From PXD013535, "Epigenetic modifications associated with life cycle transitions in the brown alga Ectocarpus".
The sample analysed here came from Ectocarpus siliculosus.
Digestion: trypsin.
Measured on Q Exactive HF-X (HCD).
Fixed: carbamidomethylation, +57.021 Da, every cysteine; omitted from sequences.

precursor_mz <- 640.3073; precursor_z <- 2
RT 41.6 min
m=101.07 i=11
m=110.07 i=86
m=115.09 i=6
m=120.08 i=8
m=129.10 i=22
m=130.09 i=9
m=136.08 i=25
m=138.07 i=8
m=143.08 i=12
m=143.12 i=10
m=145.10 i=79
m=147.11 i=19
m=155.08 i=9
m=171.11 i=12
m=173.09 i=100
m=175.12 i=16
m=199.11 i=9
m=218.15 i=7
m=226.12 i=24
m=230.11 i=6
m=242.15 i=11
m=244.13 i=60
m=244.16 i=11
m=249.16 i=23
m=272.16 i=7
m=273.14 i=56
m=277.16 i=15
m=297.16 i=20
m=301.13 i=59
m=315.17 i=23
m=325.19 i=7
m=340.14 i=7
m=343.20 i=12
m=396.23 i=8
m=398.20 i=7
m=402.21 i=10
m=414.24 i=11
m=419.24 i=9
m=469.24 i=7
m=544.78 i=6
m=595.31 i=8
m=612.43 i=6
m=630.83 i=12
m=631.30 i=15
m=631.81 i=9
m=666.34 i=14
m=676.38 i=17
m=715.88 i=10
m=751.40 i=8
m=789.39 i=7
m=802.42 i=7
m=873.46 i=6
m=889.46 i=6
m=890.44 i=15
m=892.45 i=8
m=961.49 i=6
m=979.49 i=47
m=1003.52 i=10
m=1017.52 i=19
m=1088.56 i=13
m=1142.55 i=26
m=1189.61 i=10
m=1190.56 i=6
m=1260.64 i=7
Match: HYSTDSGLPFR
Confidence in the match: 99%
Molecular formula: C57H82N16O18 | Calculated mass: 1278.5993 Da | Precursor mass error: +0.6 ppm | Share of listed intensity explained: 34% | Backbone bonds with an ion: 6 of 10 | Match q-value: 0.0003 | Protein's organism: Ectocarpus siliculosus | Precursor neutral mass: 1278.600 Da | Stretches of unproven order: T4-D5, S6-L8, P9-F10
Assigned peaks:
m=101.07 i=11 "unknown"
m=110.07 i=86 "imm H"
m=115.09 i=6 "unknown"
m=120.08 i=8 "imm F"
m=129.10 i=22 "unknown"
m=130.09 i=9 "unknown"
m=136.08 i=25 "imm Y"
m=138.07 i=8 "unknown"
m=143.08 i=12 "unknown"
m=143.12 i=10 "unknown"
m=145.10 i=79 "unknown"
m=147.11 i=19 "unknown"
m=155.08 i=9 "unknown"
m=171.11 i=12 "unknown"
m=173.09 i=100 "unknown"
m=175.12 i=16 "y1"
m=199.11 i=9 "unknown"
m=218.15 i=7 "unknown"
m=226.12 i=24 "unknown"
m=230.11 i=6 "unknown"
m=242.15 i=11 "unknown"
m=244.13 i=60 "unknown"
m=244.16 i=11 "unknown"
m=249.16 i=23 "unknown"
m=272.16 i=7 "unknown"
m=273.14 i=56 "a2"
m=277.16 i=15 "unknown"
m=297.16 i=20 "unknown"
m=301.13 i=59 "b2"
m=315.17 i=23 "unknown"
m=325.19 i=7 "unknown"
m=340.14 i=7 "unknown"
m=343.20 i=12 "unknown"
m=396.23 i=8 "unknown"
m=398.20 i=7 "unknown"
m=402.21 i=10 "y3-NH3"
m=414.24 i=11 "unknown"
m=419.24 i=9 "y3"
m=469.24 i=7 "unknown"
m=544.78 i=6 "unknown"
m=595.31 i=8 "unknown"
m=612.43 i=6 "unknown"
m=630.83 i=12 "unknown"
m=631.30 i=15 "prec-H2O++"
m=631.81 i=9 "unknown"
m=666.34 i=14 "unknown"
m=676.38 i=17 "y6"
m=715.88 i=10 "unknown"
m=751.40 i=8 "unknown"
m=789.39 i=7 "unknown"
m=802.42 i=7 "unknown"
m=873.46 i=6 "unknown"
m=889.46 i=6 "unknown"
m=890.44 i=15 "unknown"
m=892.45 i=8 "y8"
m=961.49 i=6 "unknown"
m=979.49 i=47 "y9"
m=1003.52 i=10 "unknown"
m=1017.52 i=19 "unknown"
m=1088.56 i=13 "unknown"
m=1142.55 i=26 "y10"
m=1189.61 i=10 "unknown"
m=1190.56 i=6 "unknown"
m=1260.64 i=7 "unknown"